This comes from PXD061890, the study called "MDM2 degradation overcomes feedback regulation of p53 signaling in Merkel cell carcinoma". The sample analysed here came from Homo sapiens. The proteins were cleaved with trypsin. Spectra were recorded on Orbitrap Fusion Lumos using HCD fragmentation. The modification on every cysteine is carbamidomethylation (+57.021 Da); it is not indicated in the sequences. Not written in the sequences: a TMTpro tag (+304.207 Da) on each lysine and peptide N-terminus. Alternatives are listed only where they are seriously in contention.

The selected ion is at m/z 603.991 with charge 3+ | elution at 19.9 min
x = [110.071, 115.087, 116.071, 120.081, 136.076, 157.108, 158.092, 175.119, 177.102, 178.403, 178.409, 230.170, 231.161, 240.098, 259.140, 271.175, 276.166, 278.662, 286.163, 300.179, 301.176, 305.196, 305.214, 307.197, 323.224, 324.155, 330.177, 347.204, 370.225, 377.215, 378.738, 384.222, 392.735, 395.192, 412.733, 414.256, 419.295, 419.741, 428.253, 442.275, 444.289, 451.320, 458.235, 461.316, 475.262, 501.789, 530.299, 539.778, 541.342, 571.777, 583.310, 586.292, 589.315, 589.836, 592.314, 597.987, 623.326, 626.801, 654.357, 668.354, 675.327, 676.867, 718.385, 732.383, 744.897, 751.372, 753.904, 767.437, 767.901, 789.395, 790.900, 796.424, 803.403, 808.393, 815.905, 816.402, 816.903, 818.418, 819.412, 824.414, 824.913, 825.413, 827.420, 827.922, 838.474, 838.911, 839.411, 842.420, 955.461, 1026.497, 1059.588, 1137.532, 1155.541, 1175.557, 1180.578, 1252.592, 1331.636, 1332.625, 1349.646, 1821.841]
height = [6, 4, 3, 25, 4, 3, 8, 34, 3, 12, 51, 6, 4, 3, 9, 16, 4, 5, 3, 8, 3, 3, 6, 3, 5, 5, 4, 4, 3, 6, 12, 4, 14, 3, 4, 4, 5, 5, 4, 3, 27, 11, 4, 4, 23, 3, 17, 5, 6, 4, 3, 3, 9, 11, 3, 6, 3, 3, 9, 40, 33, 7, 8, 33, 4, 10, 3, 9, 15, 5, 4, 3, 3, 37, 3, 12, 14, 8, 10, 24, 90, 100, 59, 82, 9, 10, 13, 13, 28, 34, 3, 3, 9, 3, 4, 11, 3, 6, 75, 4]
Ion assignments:
| m/z | ion |
|---|---|
| 175.119 | y1 |
| 276.166 | y2 |
| 347.204 | y3 |
| 475.262 | y4 |
| 751.372 | y6 |
| 808.393 | y7 |
| 955.461 | y8 |
| 1026.497 | y9 |
| 1155.541 | y10 |
| 1252.592 | y11 |
| 626.801 | y11^2 |
| 1349.646 | y12 |
| 675.327 | y12^2 |
| 461.316 | b1 |
| 231.161 | b1^2 |
| 392.735 | b4^2 |
| 428.253 | b5^2 |
| 501.789 | b6^2 |
| 1059.588 | b7 |
| 530.299 | b7^2 |
| 668.354 | b9^2 |
| 732.383 | b10^2 |
| 767.901 | b11^2 |
| 818.418 | b12^2 |
| 157.108 | y1-H2O |
| 158.092 | y1-NH3 |
| 259.140 | y2-NH3 |
| 330.177 | y3-NH3 |
| 458.235 | y4-NH3 |
| 586.292 | y5-H2O |
| 1137.532 | y10-H2O |
| 1331.636 | y12-H2O |
| 1332.625 | y12-NH3 |
| 541.342 | b2-NH3 |
| 271.175 | b2-NH3^2 |
| 767.437 | b4-NH3 |
| 384.222 | b4-NH3^2 |
| 838.474 | b5-NH3 |
| 419.741 | b5-NH3^2 |
| 597.987 | precursor-H2O^3 |
| 324.155 | internal PPE |
| 395.192 | internal PPEA |
| 120.081 | immonium F |
| 305.214 | intact tag |
Rank 1: RPPEAFGFEQATR
Conf.: 99%
Modifications: only the fixed ones | Formula: C75[13C]7H125N21[15N]2O23 | Cleavages seen: 11 of 12 | Neutral mass: 1808.951 Da